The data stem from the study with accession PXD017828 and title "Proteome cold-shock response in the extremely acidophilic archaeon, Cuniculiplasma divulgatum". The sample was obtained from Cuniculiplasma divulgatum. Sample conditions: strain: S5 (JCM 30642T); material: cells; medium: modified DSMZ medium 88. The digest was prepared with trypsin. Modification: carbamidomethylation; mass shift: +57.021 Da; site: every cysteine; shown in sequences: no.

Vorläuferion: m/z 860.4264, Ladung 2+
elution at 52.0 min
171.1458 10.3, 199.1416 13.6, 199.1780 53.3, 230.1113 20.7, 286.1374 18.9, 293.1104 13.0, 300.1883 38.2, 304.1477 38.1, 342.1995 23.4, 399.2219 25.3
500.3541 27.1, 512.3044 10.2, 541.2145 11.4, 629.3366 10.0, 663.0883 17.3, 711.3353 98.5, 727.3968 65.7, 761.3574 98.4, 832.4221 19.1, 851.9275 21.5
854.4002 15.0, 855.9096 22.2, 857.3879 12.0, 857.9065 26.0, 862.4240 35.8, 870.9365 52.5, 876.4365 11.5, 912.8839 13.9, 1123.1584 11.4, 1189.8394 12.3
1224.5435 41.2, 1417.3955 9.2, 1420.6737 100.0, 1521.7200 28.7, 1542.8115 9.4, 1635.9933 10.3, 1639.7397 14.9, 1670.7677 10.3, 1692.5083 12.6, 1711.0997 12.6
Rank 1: VVTPVSSSDALEEVCK
Certainty: 60%
Next best: another sequence or form [40%]
Measured neutral mass: 1718.838 Da
Interpreted peaks:
y13	1420.6737
y14²⁺	761.3574
y11	1224.5435
b3	300.1883
y14	1521.7200
precursor-NH3²⁺	851.9275
b2	199.1416
a2	171.1458